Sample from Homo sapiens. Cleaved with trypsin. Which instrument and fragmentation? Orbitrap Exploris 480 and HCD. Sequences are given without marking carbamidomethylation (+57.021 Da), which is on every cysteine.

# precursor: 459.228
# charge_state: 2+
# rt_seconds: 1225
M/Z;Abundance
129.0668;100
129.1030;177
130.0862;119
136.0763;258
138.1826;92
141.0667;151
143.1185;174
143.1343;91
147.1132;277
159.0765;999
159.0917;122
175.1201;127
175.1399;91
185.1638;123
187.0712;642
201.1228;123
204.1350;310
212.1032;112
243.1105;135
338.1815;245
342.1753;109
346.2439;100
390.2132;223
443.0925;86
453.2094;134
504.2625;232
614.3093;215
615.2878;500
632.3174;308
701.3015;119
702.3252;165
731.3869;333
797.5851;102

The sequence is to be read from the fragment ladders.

The precursor ion at m/z 459.228 carries charge 2+, so its neutral mass is 916.441 Da.

The y-ion series, read from the C-terminus, with a start of 19.018 (water plus a proton):
y1 147.1132: +128.0954 = K
y2 204.1350: +57.0218 = G
y3 390.2132: +186.0782 = W
y4 504.2625: +114.0493 = N
y5 632.3174: +128.0549 = Q
y6 731.3869: +99.0695 = V
From the final y ion to the whole peptide (MH+): 186.06 = a gap consistent with W, or A + D, or E + G

That gives {186.06}VQNWGK; these steps do not settle the rest.

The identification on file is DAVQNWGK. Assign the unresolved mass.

DA weighs 186.064, for the gap of 186.06.
The peptide's calculated mass is 916.440 Da.

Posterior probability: 99%
Annotated peaks: 129.1030 [y1-H2O] | 130.0862 [y1-NH3] | 147.1132 [y1] | 159.0765 [a2] | 159.0917 [imm W] | 187.0712 [b2] | 204.1350 [y2] | 243.1105 [int. QN] | 390.2132 [y3] | 504.2625 [y4] | 615.2878 [y5-NH3] | 632.3174 [y5] | 731.3869 [y6]